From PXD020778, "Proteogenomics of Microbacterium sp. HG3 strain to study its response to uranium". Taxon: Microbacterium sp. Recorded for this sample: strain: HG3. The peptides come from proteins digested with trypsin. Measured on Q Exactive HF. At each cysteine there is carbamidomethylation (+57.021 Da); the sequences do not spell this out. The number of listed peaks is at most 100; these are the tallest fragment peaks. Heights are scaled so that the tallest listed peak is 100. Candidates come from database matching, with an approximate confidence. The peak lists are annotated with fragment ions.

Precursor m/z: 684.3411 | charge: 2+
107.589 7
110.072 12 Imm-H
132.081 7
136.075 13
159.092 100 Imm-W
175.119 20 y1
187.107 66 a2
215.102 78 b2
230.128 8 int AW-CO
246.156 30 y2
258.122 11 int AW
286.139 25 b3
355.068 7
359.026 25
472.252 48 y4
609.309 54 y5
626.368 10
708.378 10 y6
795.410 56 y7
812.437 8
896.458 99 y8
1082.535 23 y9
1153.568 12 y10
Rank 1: DVAWTSVHPEAR
Assignment confidence: 99%
Explained intensity: 89%
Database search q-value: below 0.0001
Protein match: tRNA (guanine-N(7)-)-methyltransferase (trmB, A0AAJ5V6S3)
Protein positions: 43-54
Order taken from the database: D1-V2, P9-E10